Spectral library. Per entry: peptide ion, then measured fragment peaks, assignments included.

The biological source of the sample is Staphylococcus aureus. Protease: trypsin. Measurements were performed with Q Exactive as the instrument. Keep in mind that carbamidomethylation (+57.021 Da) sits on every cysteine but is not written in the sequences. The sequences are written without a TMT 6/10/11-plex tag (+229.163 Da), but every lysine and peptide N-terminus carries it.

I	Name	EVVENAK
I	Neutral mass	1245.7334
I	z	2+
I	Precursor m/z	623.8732
# M/Z, RA, Ion
155.125, 33, 
173.149, 91, 
175.156, 37, 
186.123, 91, 
186.153, 52, 
188.159, 59, 
214.118, 51, 
230.170, 999, cleaved tag
248.180, 24, 
297.155, 71, 
313.243, 22, 
315.166, 49, 
331.217, 100, a1
359.212, 331, b1
376.275, 381, y1
410.238, 41, 
430.285, 82, a2
447.312, 99, y2
458.280, 245, b2
463.307, 32, 
477.322, 123, 
497.293, 79, 
529.353, 31, a3
550.339, 64, 
557.349, 152, b3
561.355, 151, y3
564.355, 143, 
568.365, 144, 
596.359, 136, 
621.376, 75, 
651.386, 211, 
655.397, 38, 
658.397, 24, a4
683.391, 130, 
686.391, 154, b4
690.397, 152, y4
742.429, 63, 
749.434, 43, 
752.411, 26, 
770.423, 112, 
772.440, 23, y5-NH3
789.465, 154, y5
800.433, 105, b5
820.472, 52, 
843.474, 65, a6
853.458, 27, b6-H2O
871.470, 162, b6
888.537, 108, y6
889.480, 161, 
932.484, 28, 
936.506, 28, 
938.501, 46, 
999.566, 27, 
1017.576, 250, 
1059.588, 26, 
1061.600, 31, 
1070.602, 35, 
1071.594, 87, 
1074.603, 125, 
1088.613, 661, 
1200.737, 23, 
1202.712, 86, 
1216.727, 43, 
1228.729, 188, 
Probability correct: 99%